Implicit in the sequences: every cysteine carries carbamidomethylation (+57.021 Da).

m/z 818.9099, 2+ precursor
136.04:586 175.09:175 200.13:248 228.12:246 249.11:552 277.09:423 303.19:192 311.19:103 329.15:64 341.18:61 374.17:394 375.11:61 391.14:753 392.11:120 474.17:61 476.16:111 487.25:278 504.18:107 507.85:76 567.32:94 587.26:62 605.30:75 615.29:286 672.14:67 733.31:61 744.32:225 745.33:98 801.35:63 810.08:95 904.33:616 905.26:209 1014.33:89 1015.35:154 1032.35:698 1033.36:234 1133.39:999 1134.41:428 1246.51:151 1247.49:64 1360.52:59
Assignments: y1 +R 175.09, y2 +Q 303.19, y3 +A 374.17, y4 +L 487.25, y5 +Q 615.29, y6 +E 744.32, y7 +C 904.33, y8 +Q 1032.35, y9 +T 1133.39, y9^2 567.32, y10 +L 1246.51, y11 +N 1360.52, b2 +YL 277.09, b3 +N 391.14, b4 +L 504.18, b5 +T 605.30, b6 +Q 733.31, y8-18 1014.33, y8-17 1015.35, y8-18^2 507.85, b5-18 587.26, a2 249.11, a4 476.16, precursor-18^2 810.08, y3 M+1 375.11, b3 M+1 392.11, y6 M+1 745.33, y7 M+1 905.26, y8 M+1 1033.36, y9 M+1 1134.41, y10 M+1 1247.49
Sequence: YLNLTQCEQLAQR (99%)
Mods: only the fixed ones
Elemental formula: C69H113N21O23S
Precursor mass error: +0.8 ppm
Backbone bonds with an ion: 11 of 12
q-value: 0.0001
Observed mass: 1635.805 Da
Residues the ladder does not order: Y1-L2

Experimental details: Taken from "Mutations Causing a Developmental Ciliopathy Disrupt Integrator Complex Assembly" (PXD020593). Organisms in this study: Drosophila melanogaster and Homo sapiens. Experimental condition: strain: S2. The protease here was trypsin. Instrument = Orbitrap Fusion. MS2 resolution: low (0.5 m/z tolerance).